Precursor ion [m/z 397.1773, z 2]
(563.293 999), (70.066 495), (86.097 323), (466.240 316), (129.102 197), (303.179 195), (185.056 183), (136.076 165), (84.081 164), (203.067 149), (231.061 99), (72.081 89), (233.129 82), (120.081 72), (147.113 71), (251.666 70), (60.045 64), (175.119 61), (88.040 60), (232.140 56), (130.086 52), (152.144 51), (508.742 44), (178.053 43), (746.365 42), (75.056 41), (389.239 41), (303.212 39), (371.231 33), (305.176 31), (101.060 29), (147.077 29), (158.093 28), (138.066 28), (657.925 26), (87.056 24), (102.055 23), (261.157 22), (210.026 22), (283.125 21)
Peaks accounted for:
175.119  y1 +R
232.140  y2 +G
303.179  y3 +A
466.240  y4 +Y
563.293  y5 +P
231.061  b2 +DD
158.093  y1-NH3
88.040  a1
203.067  a2
70.066  immonium P
136.076  immonium Y
Suggested sequence: DDPYAGR (firm)
Elemental formula: C33H48N10O13 | Matched intensity: 57% | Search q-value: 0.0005 | Measured neutral mass: 792.340 Da | Residues the ladder does not order: none

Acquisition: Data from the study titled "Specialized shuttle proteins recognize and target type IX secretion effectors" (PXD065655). Source species: Flavobacterium johnsoniae. Experimental condition: strain: CJ1827 (streptomycin-resistant derivative of ATCC 17061); material: cell lysate; medium: Casitone Yeast Extract (CYE); extract: anti-GFP co-immunoprecipitation after DSSO cross-linking. Peptides were generated by digestion with trypsin. MS instrument: Q Exactive Plus. Peaks come from MaxQuant's processed lists, in which most multiply charged fragments are given as 1+.